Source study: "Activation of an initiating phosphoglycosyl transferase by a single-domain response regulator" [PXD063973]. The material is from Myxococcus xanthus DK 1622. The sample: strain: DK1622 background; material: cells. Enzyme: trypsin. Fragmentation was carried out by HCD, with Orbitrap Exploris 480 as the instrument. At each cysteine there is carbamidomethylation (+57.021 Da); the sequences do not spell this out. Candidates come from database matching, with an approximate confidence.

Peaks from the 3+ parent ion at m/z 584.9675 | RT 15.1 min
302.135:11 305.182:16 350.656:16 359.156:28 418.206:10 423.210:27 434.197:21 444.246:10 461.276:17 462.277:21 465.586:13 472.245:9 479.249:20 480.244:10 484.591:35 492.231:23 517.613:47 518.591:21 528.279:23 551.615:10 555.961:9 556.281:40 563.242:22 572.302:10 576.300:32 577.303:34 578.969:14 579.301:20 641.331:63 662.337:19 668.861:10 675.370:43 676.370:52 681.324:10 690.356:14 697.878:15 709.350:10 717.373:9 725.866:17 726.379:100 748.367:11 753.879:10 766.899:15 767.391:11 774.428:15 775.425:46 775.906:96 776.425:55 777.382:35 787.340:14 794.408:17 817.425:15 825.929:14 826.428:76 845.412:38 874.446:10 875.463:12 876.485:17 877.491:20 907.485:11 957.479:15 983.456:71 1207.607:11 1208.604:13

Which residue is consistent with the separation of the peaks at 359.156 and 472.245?
With a residue mass of 113.084, leucine or isoleucine (L/I) matches the gap of 113.089.

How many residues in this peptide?
It contains 17 residues.

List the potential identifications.
SDVGLGIKPVSHEGSDR (99%)

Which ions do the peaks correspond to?
434.197	y4
563.242	y5
350.656	y6 2+
787.340	y7
983.456	y9
492.231	y9 2+
556.281	y10 2+
641.331	y12 2+
697.878	y13 2+
726.379	y14 2+
484.591	y14 3+
775.906	y15 2+
517.613	y15 3+
555.961	y16 3+
302.135	b3
359.156	b4
472.245	b5
1207.607	y11-NH3
717.373	y14-H2O 2+
766.899	y15-H2O 2+
767.391	y15-NH3 2+
444.246	a5
578.969	p-H2O 3+
579.301	p-NH3 3+
1208.604	y11-NH3 isotope